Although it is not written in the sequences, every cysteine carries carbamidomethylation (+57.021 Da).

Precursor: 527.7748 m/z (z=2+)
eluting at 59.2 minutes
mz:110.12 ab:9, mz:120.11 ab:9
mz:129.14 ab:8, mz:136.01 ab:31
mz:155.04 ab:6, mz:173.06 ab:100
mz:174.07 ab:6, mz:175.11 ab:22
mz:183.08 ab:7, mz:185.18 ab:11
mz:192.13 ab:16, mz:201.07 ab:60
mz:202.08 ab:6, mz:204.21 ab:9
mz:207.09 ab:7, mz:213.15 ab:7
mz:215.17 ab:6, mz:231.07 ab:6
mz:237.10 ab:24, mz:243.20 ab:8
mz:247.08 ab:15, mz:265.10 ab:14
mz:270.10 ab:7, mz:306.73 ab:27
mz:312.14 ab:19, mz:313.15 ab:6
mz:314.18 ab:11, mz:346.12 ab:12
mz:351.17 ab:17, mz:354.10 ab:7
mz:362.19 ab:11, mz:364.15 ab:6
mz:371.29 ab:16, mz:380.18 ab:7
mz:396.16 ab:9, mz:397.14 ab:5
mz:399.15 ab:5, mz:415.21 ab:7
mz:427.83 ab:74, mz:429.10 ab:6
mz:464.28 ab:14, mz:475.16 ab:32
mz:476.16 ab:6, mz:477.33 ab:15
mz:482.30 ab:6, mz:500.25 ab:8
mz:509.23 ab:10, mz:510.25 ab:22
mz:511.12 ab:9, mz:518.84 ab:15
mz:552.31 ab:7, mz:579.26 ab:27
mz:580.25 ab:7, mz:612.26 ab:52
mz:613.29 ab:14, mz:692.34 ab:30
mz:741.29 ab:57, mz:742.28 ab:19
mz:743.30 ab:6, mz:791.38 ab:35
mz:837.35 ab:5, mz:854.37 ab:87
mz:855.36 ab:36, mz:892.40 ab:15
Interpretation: TVIEHYHR
Estimated probability: 85%
Competing matches: TVLEHYHR (10%)
Chemical formula: C47H71N15O13; Monoisotopic mass: 1053.5356 Da; Mass error: -0.5 ppm; Bond coverage: 7 of 7; Observed mass: 1053.535 Da; Peptide ends: one end was not made by the enzyme
Assigned peaks (first sequence): 175.11 = y1 | 312.14 = y2 | 475.16 = y3 | 612.26 = y4 | 306.73 = y4(2+) | 741.29 = y5 | 371.29 = y5(2+) | 854.37 = y6 | 427.83 = y6(2+) | 477.33 = y7(2+) | 201.07 = b2 | 314.18 = b3 | 580.25 = b5 | 743.30 = b6 | 837.35 = y6-NH3 | 183.08 = b2-H2O | 173.06 = a2 | 415.21 = a4 | 552.31 = a5 | 518.84 = precursor-H2O(2+) | 110.12 = immonium H | 136.01 = immonium Y | 476.16 = y3+i | 613.29 = y4+i | 742.28 = y5+i | 855.36 = y6+i

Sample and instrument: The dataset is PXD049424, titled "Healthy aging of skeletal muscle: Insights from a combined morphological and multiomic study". The sample was prepared from Homo sapiens. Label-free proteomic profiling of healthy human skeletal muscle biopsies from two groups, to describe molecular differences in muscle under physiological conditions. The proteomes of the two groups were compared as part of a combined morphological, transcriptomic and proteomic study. Recorded for this sample: material: skeletal muscle biopsy; clinical group: healthy (no neuromuscular disorder); extract: whole tissue protein lysate, tryptic digest. Proteins were digested with trypsin. Instrument used: Orbitrap Fusion Lumos. Fragmentation used: HCD. Expect fragment mass errors of up to 0.5 m/z.